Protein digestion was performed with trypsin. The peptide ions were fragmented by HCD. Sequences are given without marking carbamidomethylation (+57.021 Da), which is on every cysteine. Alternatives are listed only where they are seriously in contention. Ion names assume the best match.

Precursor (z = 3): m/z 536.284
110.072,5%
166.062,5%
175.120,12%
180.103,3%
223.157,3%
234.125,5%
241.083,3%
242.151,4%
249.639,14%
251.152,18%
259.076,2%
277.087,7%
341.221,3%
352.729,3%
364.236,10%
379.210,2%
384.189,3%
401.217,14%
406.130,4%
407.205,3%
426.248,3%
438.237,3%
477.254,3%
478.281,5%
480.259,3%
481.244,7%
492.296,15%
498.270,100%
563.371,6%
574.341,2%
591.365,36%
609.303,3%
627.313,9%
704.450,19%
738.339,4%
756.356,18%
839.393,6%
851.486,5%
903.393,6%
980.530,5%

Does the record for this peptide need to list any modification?
Yes. Modification entry: oxidation on M7.

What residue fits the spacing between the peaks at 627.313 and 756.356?
Difference 129.043, in line with glutamate (E) (residue mass 129.043).

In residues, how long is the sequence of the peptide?
13 residues long.

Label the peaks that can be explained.
y1 at 175.120; y3 at 401.217; y4 at 498.270; y4(2+) at 249.639; y5 at 627.313; y6 at 756.356; y7 at 903.393; b2 at 251.152; b3 at 364.236; b4 at 492.296; b5 at 591.365; b6 at 704.450; b6(2+) at 352.729; b7 at 851.486; b7(2+) at 426.248; b8 at 980.530; y3-NH3 at 384.189; y4-H2O at 480.259; y4-NH3 at 481.244; y5-H2O at 609.303; y6-H2O at 738.339; y7-CH4SO at 839.393; b5-NH3 at 574.341; a2 at 223.157; a5 at 563.371; int(LQ) at 242.151; int(M(ox)E-H2O) at 259.076; int(M(ox)E) at 277.087; int(LQV) at 341.221; int(HLQ) at 379.210; int(M(ox)EE) at 406.130; int(HLQV) at 478.281; Imm-H at 110.072

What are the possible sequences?
#1 IHLQVLM(ox)EEPPER (confidence 0.99)